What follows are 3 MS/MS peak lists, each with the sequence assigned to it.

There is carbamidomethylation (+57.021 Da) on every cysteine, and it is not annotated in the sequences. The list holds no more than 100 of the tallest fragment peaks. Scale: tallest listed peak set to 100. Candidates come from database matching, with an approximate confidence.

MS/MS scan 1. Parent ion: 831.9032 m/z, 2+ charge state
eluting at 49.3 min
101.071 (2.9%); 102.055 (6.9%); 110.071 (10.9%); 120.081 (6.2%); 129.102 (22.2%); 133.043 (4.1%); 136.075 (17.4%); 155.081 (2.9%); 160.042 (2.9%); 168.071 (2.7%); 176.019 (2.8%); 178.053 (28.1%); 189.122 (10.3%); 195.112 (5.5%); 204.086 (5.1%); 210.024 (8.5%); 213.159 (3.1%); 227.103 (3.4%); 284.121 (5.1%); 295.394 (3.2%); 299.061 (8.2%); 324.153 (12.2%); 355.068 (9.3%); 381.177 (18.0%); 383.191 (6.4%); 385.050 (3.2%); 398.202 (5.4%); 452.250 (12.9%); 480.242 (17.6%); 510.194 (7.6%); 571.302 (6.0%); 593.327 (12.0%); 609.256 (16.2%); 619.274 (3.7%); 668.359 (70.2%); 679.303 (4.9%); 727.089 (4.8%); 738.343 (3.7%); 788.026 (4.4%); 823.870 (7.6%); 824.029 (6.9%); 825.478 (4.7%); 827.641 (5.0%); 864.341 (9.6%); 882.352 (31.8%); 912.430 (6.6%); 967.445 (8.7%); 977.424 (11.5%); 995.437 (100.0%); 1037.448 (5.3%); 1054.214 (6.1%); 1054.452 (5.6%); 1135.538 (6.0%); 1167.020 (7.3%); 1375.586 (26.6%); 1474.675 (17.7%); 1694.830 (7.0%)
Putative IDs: {"AADHDVGSELPPEGVLG": 0.90}
Assigned peaks: {"102.06": "immonium E", "110.07": "immonium H", "189.12": "y2", "195.11": "internal-PP", "213.16": "internal-VL", "227.10": "internal-PE", "284.12": "internal-PEG", "324.15": "internal-PPE", "381.18": "internal-PPEG", "383.19": "internal-PEGV", "480.24": "internal-PPEGV", "510.19": "b5", "571.30": "y6", "593.33": "internal-PPEGVL", "609.26": "b6", "668.36": "y7", "679.30": "b14-H2O^2+", "864.34": "b9-H2O", "882.35": "b9", "967.45": "a10", "977.42": "b10-H2O", "995.44": "b10", "1375.59": "b14", "1474.68": "b15"}

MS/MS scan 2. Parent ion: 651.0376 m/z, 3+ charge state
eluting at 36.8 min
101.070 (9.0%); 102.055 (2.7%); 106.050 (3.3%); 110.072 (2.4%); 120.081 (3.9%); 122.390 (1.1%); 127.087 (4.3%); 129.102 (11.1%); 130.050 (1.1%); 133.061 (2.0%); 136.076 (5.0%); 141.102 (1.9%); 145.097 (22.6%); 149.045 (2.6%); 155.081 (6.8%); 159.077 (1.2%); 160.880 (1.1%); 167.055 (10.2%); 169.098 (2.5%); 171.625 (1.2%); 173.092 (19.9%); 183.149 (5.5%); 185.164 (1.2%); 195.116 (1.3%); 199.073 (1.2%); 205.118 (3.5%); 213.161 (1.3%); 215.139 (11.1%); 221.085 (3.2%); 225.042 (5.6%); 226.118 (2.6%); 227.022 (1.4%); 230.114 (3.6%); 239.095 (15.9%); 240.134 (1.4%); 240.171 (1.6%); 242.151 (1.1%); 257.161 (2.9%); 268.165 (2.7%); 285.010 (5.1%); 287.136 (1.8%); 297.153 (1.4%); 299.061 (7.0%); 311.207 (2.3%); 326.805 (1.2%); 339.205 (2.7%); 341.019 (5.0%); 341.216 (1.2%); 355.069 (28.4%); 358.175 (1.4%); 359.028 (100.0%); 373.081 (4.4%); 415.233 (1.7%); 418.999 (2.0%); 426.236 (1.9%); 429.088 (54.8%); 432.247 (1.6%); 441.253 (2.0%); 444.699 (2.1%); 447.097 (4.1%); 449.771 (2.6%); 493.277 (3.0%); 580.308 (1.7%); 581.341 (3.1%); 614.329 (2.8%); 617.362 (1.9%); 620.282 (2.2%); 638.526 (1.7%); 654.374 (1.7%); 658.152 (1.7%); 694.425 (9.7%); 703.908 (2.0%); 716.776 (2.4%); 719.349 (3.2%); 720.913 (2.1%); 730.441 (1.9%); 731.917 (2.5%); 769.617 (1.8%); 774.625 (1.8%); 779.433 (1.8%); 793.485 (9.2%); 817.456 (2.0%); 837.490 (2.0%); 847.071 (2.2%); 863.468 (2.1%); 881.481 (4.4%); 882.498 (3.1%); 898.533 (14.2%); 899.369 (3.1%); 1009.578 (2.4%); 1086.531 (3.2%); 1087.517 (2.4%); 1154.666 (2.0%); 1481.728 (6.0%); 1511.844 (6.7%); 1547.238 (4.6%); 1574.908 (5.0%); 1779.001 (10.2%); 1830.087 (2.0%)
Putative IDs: {"TAGPIASAQKQPAGKVQIVS": 0.90}
Assigned peaks: {"101.07": "immonium Q", "106.05": "y1", "145.10": "a2", "155.08": "b2-H2O", "173.09": "b2", "205.12": "y2", "226.12": "internal-AGP", "230.11": "b3", "257.16": "internal-AGK", "268.17": "internal-GPI", "287.14": "internal-SAQ", "297.15": "internal-QPA", "339.21": "internal-AGPI", "341.22": "internal-VQI", "415.23": "internal-SAQK", "441.25": "y9-NH3^2+", "449.77": "y9^2+", "493.28": "b6-H2O", "580.31": "b7-H2O", "581.34": "internal-PAGKVQ", "720.91": "y14^2+", "730.44": "y7", "817.46": "b17^2+", "881.48": "y18-NH3^2+", "898.53": "y9", "1009.58": "y10-NH3", "1511.84": "y15", "1779.00": "y18"}

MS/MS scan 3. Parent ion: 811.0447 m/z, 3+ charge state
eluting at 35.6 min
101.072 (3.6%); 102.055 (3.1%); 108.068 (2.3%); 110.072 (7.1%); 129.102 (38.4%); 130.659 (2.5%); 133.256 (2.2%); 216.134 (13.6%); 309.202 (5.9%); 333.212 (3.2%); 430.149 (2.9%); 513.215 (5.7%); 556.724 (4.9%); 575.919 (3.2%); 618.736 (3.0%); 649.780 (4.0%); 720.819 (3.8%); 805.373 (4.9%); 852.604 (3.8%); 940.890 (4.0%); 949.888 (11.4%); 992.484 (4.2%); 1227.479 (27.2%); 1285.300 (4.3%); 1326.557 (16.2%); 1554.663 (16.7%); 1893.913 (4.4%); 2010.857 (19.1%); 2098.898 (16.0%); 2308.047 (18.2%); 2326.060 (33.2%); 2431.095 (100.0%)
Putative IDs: {"KANDESNEHSDVIDSQELSKVS": 0.90}
Assigned peaks: {"102.06": "immonium E", "110.07": "immonium H", "216.13": "internal-SK", "333.21": "y3", "513.22": "b9^2+", "556.72": "b10^2+", "805.37": "parent-NH3^3+", "940.89": "b17-H2O^2+", "949.89": "b17^2+", "992.48": "y9", "1227.48": "b11", "1326.56": "b12", "1554.66": "b14", "2098.90": "b19", "2308.05": "b21-H2O", "2326.06": "b21", "2431.10": "parent"}

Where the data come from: Species listed for the study: Homo sapiens and Mus musculus. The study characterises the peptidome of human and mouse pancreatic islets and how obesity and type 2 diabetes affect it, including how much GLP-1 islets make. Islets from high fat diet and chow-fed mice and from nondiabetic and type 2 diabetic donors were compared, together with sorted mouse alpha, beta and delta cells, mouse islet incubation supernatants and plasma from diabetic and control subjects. These are peptides measured without any protease digest. Run on Q Exactive.